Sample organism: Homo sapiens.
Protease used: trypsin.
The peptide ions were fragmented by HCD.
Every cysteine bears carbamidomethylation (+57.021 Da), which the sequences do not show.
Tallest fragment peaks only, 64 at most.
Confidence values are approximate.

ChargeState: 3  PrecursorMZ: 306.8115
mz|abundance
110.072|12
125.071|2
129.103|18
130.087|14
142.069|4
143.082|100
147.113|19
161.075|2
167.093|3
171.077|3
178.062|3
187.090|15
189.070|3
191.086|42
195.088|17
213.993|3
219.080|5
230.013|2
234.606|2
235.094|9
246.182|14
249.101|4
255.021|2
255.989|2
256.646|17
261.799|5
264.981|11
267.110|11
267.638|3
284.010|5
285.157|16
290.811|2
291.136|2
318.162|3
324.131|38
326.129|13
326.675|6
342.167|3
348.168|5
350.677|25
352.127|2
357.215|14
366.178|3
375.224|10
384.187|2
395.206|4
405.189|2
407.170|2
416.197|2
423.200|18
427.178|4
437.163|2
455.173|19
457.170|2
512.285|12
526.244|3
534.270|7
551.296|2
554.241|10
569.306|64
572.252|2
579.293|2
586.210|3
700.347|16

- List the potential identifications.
  - SMMGHEVK [0.99]

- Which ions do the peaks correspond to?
  569.31: y5
191.09: a2
324.13: GHE internal
350.68: y6++
455.17: MGHE internal
147.11: y1
129.10: y1-H2O
423.20: GHEV internal
256.65: y4++
195.09: GH internal
285.16: y5++
700.35: y6
130.09: y1-NH3
246.18: y2
357.22: y3-H2O
326.13: MGH internal
110.07: imm. H
512.29: y4
267.11: HE internal
375.22: y3
219.08: b2
348.17: HEV-H2O internal
249.10: HE-H2O internal
366.18: HEV internal
167.09: GH-CO internal
189.07: MG internal
342.17: y6-NH3++
551.30: y5-H2O
161.08: MG-CO internal
416.20: y7++
457.17: MMGH internal

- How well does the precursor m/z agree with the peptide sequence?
  Taking 306.8106 as the calculated m/z, the error equals +3.0 ppm.

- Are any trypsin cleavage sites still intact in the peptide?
  Missed cleavages: none.

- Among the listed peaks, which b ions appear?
  b2.